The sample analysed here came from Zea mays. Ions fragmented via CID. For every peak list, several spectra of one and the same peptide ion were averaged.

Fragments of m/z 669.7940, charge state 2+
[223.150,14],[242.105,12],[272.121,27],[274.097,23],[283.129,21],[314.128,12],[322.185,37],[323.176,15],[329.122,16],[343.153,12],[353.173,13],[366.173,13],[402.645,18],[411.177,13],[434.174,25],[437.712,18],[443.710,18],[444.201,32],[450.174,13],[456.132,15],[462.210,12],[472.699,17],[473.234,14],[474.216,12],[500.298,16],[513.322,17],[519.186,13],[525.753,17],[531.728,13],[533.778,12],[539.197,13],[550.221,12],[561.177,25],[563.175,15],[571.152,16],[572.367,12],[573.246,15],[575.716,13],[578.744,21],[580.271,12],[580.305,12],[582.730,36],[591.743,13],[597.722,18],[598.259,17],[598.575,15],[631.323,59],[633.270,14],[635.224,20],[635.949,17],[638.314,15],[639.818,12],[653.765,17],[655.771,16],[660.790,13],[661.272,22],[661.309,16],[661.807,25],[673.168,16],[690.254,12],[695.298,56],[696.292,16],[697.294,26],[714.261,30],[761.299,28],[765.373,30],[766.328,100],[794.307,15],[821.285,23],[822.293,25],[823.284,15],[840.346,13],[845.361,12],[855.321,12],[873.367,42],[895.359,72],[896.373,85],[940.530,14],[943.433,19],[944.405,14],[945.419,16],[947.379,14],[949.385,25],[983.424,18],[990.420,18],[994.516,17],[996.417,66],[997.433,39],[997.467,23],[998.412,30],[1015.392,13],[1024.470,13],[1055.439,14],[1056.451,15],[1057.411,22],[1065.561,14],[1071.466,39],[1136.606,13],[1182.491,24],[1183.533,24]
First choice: GVDATEAEEDFR
Reliability: 99%
Could also be: -
Modifications: none; Theoretical neutral mass: 1337.5735 Da; Bonds covered: 7 of 11; Order not shown by the fragments: G1-V2, E8-D10, F11-R12
Fragment matches:
- 322.185: y2
- 695.298: y5
- 766.328: y6
- 895.359: y7
- 996.417: y8
- 1182.491: y10
- 591.743: y10^2+
- 272.121: b3
- 343.153: b4
- 444.201: b5
- 573.246: b6
- 582.730: y10-18^2+
- 660.790: precursor-18^2+
- 661.272: precursor-17^2+
- 696.292: y5 M+1
- 997.433: y8 M+1